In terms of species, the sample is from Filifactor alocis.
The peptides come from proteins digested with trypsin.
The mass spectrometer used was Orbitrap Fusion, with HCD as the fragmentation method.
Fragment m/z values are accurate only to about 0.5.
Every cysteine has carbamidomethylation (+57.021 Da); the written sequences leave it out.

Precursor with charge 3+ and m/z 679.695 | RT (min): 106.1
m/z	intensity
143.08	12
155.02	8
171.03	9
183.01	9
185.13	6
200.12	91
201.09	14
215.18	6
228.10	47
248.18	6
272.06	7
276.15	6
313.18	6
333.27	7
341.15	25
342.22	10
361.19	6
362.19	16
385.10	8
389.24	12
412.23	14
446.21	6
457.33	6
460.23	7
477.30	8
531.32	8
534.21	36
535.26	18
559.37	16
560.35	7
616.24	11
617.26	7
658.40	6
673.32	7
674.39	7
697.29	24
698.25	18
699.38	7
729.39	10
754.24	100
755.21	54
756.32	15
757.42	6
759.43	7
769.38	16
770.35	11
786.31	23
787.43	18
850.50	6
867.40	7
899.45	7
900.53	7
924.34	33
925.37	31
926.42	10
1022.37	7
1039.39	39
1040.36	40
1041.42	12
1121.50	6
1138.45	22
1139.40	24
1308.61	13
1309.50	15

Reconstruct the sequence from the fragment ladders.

From precursor m/z 679.695 and charge 3+, the neutral mass comes to 2036.063 Da.

Reading the y ions from the C-terminus, with water plus a proton (19.018) as the start:
y2 248.18: +229.16 = a mass that would fit D + N, or K/Q + T
y3 362.19: +114.01 = N
y4 477.30: +115.11 = D
y5 534.21: +56.91 = G
y6 697.29: +163.08 = Y
y7 754.24: +56.95 = G
y8 867.40: +113.16 = L/I
y9 924.34: +56.94 = G
y10 1039.39: +115.05 = D
y11 1138.45: +99.06 = V
y13 1308.61: +170.16 = a mass that would fit A + V, or G + L/I
Between the last y ion and the whole peptide (MH+): 728.46 = a gap of unknown composition

We read the b series from the N-terminus, starting from a proton (1.007):
b2 228.10: +227.09 = a mass that would fit A + R, or K/Q + V, or L/I + N
b3 341.15: +113.05 = L/I
b4 412.23: +71.08 = A
b5 559.37: +147.14 = F
b6 616.24: +56.87 = G
b7 729.39: +113.15 = L/I
b8 786.31: +56.92 = G
b9 899.45: +113.14 = L/I

These steps get as far as {227.09}LAFGLGLVDGLGYGDN{229.16}, leaving the gaps open. L is written for L/I.

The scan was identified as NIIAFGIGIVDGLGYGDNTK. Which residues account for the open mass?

227.09 Da is NI, whose residues add up to 227.127.
229.16 Da is TK, whose residues add up to 229.143.
Its calculated mass is 2036.058 Da, and the precursor gives 2036.063.

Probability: 0.99
Explained peaks: 754.24 = y7 | 200.12 = a2 | 755.21 = y7 isotope | 228.10 = b2 | 1039.39 = y10 | 534.21 = y5 | 924.34 = y9 | 341.15 = b3 | 697.29 = y6 | 786.31 = b8 | 1138.45 = y11 | 535.26 = y5 isotope | 362.19 = y3 | 769.38 = b8-NH3 | 559.37 = b5 | 412.23 = b4 | 1308.61 = y13 | 616.24 = b6 | 729.39 = b7 | 171.03 = b3++ | 477.30 = y4 | 531.32 = a5 | 560.35 = b5 isotope | 867.40 = y8 | 1022.37 = y10-NH3 | 460.23 = y4-NH3 | 899.45 = b9 | 1121.50 = y11-NH3 | 248.18 = y2 | 313.18 = a3